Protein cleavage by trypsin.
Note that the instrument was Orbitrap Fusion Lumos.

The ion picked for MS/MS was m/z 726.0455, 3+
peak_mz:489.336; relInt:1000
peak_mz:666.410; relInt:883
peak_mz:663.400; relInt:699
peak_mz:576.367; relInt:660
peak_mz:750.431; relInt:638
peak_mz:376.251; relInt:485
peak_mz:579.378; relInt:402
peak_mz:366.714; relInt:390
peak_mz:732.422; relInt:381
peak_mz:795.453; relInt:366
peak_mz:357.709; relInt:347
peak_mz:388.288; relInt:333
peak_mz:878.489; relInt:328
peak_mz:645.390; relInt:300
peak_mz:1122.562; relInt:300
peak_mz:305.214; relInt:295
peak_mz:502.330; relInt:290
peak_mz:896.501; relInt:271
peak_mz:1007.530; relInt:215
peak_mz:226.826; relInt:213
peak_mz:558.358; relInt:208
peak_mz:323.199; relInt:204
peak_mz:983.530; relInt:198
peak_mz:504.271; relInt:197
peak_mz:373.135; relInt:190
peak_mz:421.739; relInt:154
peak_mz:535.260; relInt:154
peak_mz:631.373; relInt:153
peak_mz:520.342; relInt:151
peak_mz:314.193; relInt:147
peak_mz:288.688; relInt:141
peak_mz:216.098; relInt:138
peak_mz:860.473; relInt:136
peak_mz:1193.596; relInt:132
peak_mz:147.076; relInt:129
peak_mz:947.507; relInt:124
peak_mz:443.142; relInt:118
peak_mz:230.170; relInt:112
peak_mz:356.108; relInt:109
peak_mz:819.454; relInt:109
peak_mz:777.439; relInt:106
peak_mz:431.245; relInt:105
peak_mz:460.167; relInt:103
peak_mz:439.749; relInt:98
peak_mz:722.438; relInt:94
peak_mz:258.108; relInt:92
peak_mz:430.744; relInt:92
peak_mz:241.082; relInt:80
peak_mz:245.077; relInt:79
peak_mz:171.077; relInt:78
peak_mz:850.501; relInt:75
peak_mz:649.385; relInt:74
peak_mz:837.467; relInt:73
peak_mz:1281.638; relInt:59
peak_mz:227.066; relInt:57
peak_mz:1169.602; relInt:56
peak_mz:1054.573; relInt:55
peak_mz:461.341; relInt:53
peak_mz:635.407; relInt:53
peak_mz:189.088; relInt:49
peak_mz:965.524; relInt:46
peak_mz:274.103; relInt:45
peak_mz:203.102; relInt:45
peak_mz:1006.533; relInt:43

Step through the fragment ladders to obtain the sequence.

The precursor ion (m/z 726.0455, charge 3+) has a neutral mass of 2175.115 Da.

y ladder (C-terminus first), start = water + proton (19.018):
y1 147.076: +128.058 = Q
y2 579.378: +432.302 = K(+304.21)
y3 666.410: +87.032 = S
y4 795.453: +129.043 = E
y5 896.501: +101.048 = T
y6 983.530: +87.029 = S
y7 1054.573: +71.043 = A
y8 1169.602: +115.029 = maybe D
Last y -> MH+ (whole peptide): 1006.52 = a gap (residues unknown)

Reading the b ions from the N-terminus, with a proton (1.007) as the start:
b1 376.251: +375.244 = A with the terminal +304.21
b2 489.336: +113.085 = L/I
b3 576.367: +87.031 = S
b4 663.400: +87.033 = S
b5 750.431: +87.031 = S
b6 878.489: +128.058 = Q
b7 1007.530: +129.041 = E
b8 1122.562: +115.032 = maybe D
b9 1193.596: +71.034 = A

Sequence with mass gaps: [TMTpro]-ALSSSQE[115.032 Da]ASTESK[TMTpro]Q. Any L could be I.

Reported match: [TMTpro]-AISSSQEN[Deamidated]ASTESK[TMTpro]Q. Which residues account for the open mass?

N[Deamidated] accounts for the 115.032 gap (calc. 115.027).
The whole peptide comes to 2175.115 Da, against 2175.115 measured.

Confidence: 0.99
Ion assignments: 489.336 [b2], 666.410 [y3], 663.400 [b4], 576.367 [b3], 750.431 [b5], 376.251 [b1], 579.378 [y2], 732.422 [b5-H2O], 795.453 [y4], 878.489 [b6], 645.390 [b4-H2O], 1122.562 [b8], 305.214 [intact tag], 502.330 [internal SK[TMTpro]-H2O], 896.501 [y5], 1007.530 [b7], 558.358 [b3-H2O], 983.530 [y6], 373.135 [internal QEN[Deamidated]], 520.342 [internal SK[TMTpro]], 216.098 [internal SQ], 860.473 [b6-H2O], 1193.596 [b9], 147.076 [y1], 777.439 [y4-H2O], 460.167 [internal SQEN[Deamidated]], 439.749 [y5-H2O++], 722.438 [a5], 258.108 [internal QE], 245.077 [internal EN[Deamidated]], 171.077 [internal ST-H2O], 649.385 [y3-NH3], 227.066 [internal EN[Deamidated]-H2O], 1169.602 [y8], 1054.573 [y7], 461.341 [a2], 635.407 [a4], 189.088 [internal ST], 965.524 [y6-H2O], 274.103 [internal N[Deamidated]AS], 1006.533 [b14-H2O++]